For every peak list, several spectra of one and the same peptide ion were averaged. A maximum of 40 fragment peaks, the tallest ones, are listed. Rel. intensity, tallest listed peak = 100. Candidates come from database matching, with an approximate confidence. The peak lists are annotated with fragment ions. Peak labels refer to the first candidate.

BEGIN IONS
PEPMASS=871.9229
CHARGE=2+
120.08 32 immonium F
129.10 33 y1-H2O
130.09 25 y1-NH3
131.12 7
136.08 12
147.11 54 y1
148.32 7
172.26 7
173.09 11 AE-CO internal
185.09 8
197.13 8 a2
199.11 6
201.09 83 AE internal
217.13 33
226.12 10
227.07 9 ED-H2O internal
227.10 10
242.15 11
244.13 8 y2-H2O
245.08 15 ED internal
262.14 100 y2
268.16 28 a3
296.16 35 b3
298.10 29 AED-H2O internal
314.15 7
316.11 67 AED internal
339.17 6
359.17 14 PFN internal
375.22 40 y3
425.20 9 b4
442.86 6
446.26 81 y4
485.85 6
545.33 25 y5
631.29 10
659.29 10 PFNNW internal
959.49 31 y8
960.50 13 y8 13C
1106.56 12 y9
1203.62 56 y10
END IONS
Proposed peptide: Q(-17.03)LAEDPFNNWVALN(+0.98)K (99%)
Molecular formula: C80H115N19O25
Backbone bonds with an ion: 10 of 14
Protein: Small ribosomal subunit protein bS1 (rpsA, P0AG67)
Protein positions: 435-449
Taxon: Escherichia coli
Stretches of unproven order: Q1-A3, N8-W10

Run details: Organism of origin: Escherichia coli. MS/MS fragmentation: HCD.